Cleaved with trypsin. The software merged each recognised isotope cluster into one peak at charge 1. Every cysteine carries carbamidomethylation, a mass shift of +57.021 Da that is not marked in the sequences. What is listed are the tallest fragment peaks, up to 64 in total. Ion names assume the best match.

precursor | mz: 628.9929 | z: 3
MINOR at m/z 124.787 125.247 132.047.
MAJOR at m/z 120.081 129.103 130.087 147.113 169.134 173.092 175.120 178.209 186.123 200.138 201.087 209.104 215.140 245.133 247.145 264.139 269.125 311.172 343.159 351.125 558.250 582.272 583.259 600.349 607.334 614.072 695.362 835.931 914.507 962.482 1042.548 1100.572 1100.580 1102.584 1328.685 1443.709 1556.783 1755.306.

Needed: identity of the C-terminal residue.
R (arginine).

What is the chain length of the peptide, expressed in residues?
Residues: 17.

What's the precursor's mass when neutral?
Using (m/z − 1.00728) × 3, the mass is 1883.957 Da.

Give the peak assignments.
m/z 175.120: y1
m/z 215.140: b2
m/z 311.172: b3-H2O
m/z 600.349: y5
m/z 607.334: y11++
m/z 835.931: y15++
m/z 914.507: y8
m/z 1100.572: y10
m/z 1328.685: y12
m/z 1443.709: y13
m/z 1556.783: y14

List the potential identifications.
LTNLDN[+0.9840]LGEGEKPQLSR (firm)